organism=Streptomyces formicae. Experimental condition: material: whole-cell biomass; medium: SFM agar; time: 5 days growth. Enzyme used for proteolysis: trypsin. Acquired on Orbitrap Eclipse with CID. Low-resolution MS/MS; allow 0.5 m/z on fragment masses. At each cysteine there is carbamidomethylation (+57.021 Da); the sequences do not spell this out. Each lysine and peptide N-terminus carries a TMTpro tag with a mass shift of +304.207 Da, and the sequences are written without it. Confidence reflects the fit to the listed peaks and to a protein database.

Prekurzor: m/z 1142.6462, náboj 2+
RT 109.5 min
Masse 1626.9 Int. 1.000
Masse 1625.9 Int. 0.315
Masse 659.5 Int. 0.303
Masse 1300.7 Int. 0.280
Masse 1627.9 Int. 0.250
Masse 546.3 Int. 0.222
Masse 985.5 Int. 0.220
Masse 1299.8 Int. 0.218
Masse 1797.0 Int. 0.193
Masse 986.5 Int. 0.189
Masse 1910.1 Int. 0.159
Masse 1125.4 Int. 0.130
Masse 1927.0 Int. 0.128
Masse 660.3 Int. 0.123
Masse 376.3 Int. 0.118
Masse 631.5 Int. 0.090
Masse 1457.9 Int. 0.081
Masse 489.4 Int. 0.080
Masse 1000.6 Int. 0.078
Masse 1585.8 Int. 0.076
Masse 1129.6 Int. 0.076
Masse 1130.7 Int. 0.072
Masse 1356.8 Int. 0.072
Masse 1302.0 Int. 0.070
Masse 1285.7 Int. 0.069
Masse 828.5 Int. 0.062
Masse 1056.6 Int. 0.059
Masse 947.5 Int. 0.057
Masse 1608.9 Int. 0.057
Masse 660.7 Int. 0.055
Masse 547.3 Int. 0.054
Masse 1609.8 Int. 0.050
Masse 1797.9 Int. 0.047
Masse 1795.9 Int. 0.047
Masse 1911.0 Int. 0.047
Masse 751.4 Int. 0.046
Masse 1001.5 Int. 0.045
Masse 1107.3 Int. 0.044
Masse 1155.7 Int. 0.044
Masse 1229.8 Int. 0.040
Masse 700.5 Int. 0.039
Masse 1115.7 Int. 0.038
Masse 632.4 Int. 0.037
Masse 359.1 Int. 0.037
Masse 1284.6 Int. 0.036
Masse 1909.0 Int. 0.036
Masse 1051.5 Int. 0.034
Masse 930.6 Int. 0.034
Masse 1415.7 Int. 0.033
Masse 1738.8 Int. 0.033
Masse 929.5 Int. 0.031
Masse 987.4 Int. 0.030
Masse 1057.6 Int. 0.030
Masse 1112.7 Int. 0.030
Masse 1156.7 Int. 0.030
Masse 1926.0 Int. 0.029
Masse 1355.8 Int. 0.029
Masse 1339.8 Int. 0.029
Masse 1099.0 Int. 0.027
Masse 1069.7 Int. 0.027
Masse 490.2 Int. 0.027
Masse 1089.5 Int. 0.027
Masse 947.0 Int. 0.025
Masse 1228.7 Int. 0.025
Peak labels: 359.1 = y3, 376.3 = b1, 489.4 = b2, 490.2 = b2 M+1, 546.3 = b3, 547.3 = b3 M+1, 631.5 = a4, 659.5 = b4, 660.3 = b4 M+1, 700.5 = y6, 828.5 = y8, 929.5 = y9, 985.5 = b7, 1000.6 = y10, 1001.5 = y10 M+1, 1056.6 = b8, 1057.6 = b8 M+1, 1112.7 = y11-NH3, 1129.6 = y11, 1155.7 = b9, 1156.7 = b9 M+1, 1228.7 = y12, 1284.6 = b10, 1299.8 = y13, 1355.8 = b11, 1608.9 = y16-NH3, 1609.8 = y16-NH3 M+1, 1625.9 = y16, 1738.8 = y17, 1795.9 = y18, 1926.0 = b17
What it could be:
#1 ALGLPNDAVEATGALLDALR (99%)
Modifications: only the fixed ones
Formula: C94[13C]7H171N25[15N]2O32
Bonds covered: 12 of 19
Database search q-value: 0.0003
Protein: Transcription regulator [contains diacylglycerol kinase catalytic domain] (KY5_5369c, A0A291QFT3)
Residues: 102-121